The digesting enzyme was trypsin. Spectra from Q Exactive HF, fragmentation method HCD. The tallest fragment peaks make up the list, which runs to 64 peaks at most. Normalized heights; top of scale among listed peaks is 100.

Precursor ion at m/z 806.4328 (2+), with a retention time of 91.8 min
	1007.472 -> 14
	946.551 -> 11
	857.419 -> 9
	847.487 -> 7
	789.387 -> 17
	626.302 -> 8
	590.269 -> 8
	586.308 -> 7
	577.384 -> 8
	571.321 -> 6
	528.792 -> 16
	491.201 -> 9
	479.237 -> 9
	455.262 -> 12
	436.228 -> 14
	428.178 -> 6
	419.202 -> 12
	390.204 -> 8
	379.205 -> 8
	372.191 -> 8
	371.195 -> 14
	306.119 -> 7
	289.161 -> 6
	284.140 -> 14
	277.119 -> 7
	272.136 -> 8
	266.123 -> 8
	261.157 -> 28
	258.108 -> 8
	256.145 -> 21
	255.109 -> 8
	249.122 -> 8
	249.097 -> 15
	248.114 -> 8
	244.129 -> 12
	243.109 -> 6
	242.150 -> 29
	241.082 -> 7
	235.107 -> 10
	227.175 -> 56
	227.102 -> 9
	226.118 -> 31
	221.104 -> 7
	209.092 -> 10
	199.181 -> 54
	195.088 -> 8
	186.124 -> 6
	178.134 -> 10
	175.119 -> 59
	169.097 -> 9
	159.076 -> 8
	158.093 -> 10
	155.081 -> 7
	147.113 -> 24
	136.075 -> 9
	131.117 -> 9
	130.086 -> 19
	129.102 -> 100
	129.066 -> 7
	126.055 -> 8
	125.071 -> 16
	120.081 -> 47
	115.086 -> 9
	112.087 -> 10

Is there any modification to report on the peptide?
No.

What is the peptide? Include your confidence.
  LLIQHGANVFEENK (confident)

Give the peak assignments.
129.102 is y1-H2O+; 227.175 is b2+; 199.181 is a2+; 120.081 is imm(F); 261.157 is y2+; 147.113 is y1+; 130.086 is y1-NH3+; 1007.472 is y9+; 244.129 is y2-NH3+; 946.551 is b9+; 372.191 is y3-H2O+; 390.204 is y3+; 266.123 is internal-HGA; 847.487 is b8+; 243.109 is internal-GAN